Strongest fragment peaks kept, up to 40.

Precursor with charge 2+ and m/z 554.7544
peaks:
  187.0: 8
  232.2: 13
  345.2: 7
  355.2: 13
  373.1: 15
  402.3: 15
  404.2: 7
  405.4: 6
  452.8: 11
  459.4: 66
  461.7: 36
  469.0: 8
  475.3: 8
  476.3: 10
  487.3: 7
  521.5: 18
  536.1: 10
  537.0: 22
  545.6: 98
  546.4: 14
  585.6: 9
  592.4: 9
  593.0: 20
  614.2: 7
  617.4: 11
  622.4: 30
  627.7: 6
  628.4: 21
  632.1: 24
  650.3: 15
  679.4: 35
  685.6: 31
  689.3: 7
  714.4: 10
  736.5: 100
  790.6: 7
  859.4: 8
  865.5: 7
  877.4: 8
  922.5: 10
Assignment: ADGEGGYGGLGR (near certain)
Elemental formula: C45H69N15O18
Mass error: -0.2 ppm
Share of listed intensity explained: 64%
Organism: Trichonephila clavipes
Fragment matches: y2+ (232.2) | y4+ (402.3) | y5+ (459.4) | y6+ (622.4) | y7+ (679.4) | y8+ (736.5) | y9+ (865.5) | y10+ (922.5) | y10++ (461.7) | b4+ (373.1) | b6+ (487.3) | b7+ (650.3) | b10+ (877.4) | y10-H2O++ (452.8) | b4-H2O+ (355.2) | b8-H2O+ (689.3) | b10-H2O+ (859.4) | parent-H2O++ (545.6)

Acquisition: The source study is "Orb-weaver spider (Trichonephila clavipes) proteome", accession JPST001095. The sample analysed here came from Trichonephila clavipes. The sample: material: dragline silk. Proteins were subjected to digestion with trypsin. Spectrometer: LTQ Orbitrap. Fragment masses are of low resolution, good to about 0.5 m/z.